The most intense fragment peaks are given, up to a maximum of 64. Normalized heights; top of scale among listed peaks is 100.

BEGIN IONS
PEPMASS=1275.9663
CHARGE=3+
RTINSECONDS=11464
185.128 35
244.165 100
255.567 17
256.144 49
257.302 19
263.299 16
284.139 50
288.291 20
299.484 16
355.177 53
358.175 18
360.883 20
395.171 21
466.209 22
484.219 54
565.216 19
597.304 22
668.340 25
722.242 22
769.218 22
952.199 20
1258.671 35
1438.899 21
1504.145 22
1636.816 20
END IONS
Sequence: ALEPWAELWSYYVGQHFIDVYTQQTEGSGLIPK
Confidence in the match: 60%
Next best: none of these, probability 40%
Assignments: 244.17 y(2), 1258.67 y(12), 185.13 b(2), 597.30 b(5), 668.34 b(6), 355.18 int. PWA, 358.18 int. TQQ, 484.22 int. EPWA

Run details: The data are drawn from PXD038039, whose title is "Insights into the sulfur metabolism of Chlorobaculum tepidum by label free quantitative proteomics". The specimen is from Chlorobaculum tepidum TLS. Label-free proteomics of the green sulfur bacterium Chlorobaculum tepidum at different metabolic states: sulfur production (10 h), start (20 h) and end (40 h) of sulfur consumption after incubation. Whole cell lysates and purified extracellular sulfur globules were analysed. enzyme=trypsin. Fragment ions were generated by HCD.